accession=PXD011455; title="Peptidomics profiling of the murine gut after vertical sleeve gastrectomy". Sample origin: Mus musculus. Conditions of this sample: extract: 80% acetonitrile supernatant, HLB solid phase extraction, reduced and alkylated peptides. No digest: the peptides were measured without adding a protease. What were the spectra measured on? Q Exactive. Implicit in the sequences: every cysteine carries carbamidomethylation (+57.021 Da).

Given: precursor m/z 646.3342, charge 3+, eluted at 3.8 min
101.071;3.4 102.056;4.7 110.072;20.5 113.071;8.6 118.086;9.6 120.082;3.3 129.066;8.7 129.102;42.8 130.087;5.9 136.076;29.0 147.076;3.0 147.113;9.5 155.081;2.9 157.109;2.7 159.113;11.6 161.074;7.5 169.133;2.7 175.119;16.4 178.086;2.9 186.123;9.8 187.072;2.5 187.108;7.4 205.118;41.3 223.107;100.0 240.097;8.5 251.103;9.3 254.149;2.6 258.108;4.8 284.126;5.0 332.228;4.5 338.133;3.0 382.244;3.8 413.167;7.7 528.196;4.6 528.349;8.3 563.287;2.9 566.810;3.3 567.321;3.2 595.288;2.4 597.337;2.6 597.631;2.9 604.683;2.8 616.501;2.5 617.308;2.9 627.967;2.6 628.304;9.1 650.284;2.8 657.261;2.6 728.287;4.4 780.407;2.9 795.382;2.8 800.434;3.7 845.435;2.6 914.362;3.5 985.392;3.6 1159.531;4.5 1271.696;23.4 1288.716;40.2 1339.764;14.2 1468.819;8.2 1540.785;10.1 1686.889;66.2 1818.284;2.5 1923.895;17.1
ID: SYSMEHFRWGKPVGKK - very likely
Mods: none
Calculated monoisotopic mass: 1935.9778 Da
Explained intensity: 52%
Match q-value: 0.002
Protein's organism: Mus musculus
Neutral mass: 1935.981 Da
Explained peaks:
223.107 → a2
1686.889 → y14
129.102 → y1-H2O
136.076 → Y immonium
110.072 → H immonium
1339.764 → y11
186.123 → int. GK
147.113 → y1
251.103 → b2
528.349 → y5
1468.819 → y12
130.087 → y1-NH3
102.056 → E immonium
332.228 → y3
382.244 → int. GKPV
800.434 → y13^2+
120.082 → F immonium
338.133 → b3
254.149 → int. PVG